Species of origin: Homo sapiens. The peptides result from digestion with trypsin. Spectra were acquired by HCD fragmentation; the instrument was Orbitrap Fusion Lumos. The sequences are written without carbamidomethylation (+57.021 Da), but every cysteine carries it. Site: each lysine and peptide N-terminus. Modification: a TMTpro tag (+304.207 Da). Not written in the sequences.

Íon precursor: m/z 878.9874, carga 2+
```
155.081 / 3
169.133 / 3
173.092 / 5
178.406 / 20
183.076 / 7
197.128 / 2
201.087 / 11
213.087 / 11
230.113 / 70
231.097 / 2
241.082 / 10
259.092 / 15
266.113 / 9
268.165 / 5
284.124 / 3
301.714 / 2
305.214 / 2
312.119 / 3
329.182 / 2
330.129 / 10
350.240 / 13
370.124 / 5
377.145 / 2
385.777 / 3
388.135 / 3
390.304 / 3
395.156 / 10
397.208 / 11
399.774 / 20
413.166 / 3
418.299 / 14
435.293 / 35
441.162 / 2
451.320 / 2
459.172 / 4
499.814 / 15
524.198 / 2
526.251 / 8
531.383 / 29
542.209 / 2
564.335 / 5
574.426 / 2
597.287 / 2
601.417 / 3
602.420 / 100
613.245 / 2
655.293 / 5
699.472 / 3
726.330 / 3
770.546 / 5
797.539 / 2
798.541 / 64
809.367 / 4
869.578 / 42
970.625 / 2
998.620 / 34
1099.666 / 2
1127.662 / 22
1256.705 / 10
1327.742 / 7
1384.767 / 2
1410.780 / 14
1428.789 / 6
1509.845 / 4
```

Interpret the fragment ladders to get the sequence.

For precursor m/z 878.9874 and charge 2+: neutral mass 1755.960 Da.

From a start of one proton (1.007), the b ions read from the N-terminal end:
b1 418.299: +417.292 = L/I with the terminal +304.21
b2 531.383: +113.084 = L/I
b3 602.420: +71.037 = A
b4 699.472: +97.052 = P
b5 798.541: +99.069 = V
b6 869.578: +71.037 = A
b7 998.620: +129.042 = E
b8 1127.662: +129.042 = E
b9 1256.705: +129.043 = E
b10 1327.742: +71.037 = A
b11 1428.789: +101.047 = T
The whole peptide (MH+ - H2O) lies 310.17 above the last b ion, matching a gap (residues unknown)

Together the steps give LLAPVAEEEAT{310.17}, with each open stretch written as its mass. Any L could be I.

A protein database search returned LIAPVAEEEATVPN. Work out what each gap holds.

Gap 310.17 -> VPN (310.164)
The peptide's calculated mass is 1755.958 Da.

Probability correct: 0.99
Ion assignments:
- 230.11: y2
- 329.18: y3
- 418.30: b1
- 531.38: b2
- 602.42: b3
- 699.47: b4
- 798.54: b5
- 869.58: b6
- 998.62: b7
- 1127.66: b8
- 1256.71: b9
- 1327.74: b10
- 1428.79: b11
- 213.09: y2-NH3
- 1410.78: b11-H2O
- 1509.85: b12-H2O
- 390.30: a1
- 574.43: a3
- 770.55: a5
- 970.63: a7
- 1099.67: a8
- 155.08: int. AT-H2O
- 169.13: int. PV-CO
- 173.09: int. AT
- 183.08: int. AE-H2O
- 197.13: int. PV
- 201.09: int. AE
- 231.10: int. EE-CO
- 241.08: int. EE-H2O
- 259.09: int. EE
- 268.17: int. APV
- 312.12: int. AEE-H2O
- 330.13: int. AEE
- 370.12: int. EEE-H2O
- 388.14: int. EEE
- 397.21: int. PVAE
- 459.17: int. AEEE
- 526.25: int. PVAEE
- 655.29: int. PVAEEE
- 305.21: whole tag